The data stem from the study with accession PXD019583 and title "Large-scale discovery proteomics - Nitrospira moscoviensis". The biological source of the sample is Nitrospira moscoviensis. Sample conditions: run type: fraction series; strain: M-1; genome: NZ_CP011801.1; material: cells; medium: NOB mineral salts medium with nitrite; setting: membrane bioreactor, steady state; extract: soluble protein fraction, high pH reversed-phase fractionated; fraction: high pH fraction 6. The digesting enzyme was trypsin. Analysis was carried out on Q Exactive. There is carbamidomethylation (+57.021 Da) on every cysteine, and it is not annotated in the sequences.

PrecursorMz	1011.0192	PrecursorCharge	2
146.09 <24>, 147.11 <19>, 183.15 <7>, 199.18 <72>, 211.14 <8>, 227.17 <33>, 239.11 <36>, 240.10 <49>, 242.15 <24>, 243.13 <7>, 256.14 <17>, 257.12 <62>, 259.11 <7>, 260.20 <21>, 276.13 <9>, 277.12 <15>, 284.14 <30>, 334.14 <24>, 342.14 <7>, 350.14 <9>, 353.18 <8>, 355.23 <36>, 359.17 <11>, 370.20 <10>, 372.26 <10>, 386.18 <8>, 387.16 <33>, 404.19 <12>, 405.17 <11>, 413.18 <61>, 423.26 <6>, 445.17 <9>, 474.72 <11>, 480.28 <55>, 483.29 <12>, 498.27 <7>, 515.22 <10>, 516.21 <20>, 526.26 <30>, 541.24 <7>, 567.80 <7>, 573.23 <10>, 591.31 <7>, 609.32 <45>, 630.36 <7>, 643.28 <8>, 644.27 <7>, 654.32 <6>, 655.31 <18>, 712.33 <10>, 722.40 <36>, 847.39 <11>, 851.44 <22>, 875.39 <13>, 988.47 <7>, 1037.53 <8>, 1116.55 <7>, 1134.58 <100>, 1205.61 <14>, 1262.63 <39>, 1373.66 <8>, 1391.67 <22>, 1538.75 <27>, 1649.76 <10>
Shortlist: {"LIQQFEGAPWEIEGYLK": 0.99}
Mods: none
Molecular formula: C96H141N21O27
Theoretical neutral mass: 2020.0306 Da
Error: -3.3 ppm
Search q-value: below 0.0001
Protein: NADH-quinone oxidoreductase, subunit F (nuoF, A0A0K2GHL7)
Residues: 9-25
Taxon: Nitrospira moscoviensis
Order not fixed by the main ion series: none
Labelled peaks: 1134.58 (y9); 199.18 (a2); 257.12 (QQ internal); 413.18 (PWE internal); 480.28 (y4); 609.32 (y5); 1262.63 (y11); 355.23 (b3); 722.40 (y6); 227.17 (b2); 387.16 (QFE-H2O internal); 284.14 (PW internal); 526.26 (PWEI internal); 1538.75 (y13); 242.15 (IQ internal); 334.14 (FEG internal); 1391.67 (y12); 851.44 (y7); 260.20 (y2); 147.11 (y1); 655.31 (PWEIE internal); 256.14 (PW-CO internal); 277.12 (FE internal); 1205.61 (y10); 483.29 (b4); 404.19 (QQF internal); 405.17 (QFE internal); 370.20 (IQQ internal); 712.33 (PWEIEG internal); 276.13 (QF internal); 350.14 (EGY internal); 1037.53 (y8); 1373.66 (y12-H2O); 259.11 (FE-H2O internal); 567.80 (y9^2); 630.36 (b5); 243.13 (EI internal); 591.31 (y5-H2O); 423.26 (y3)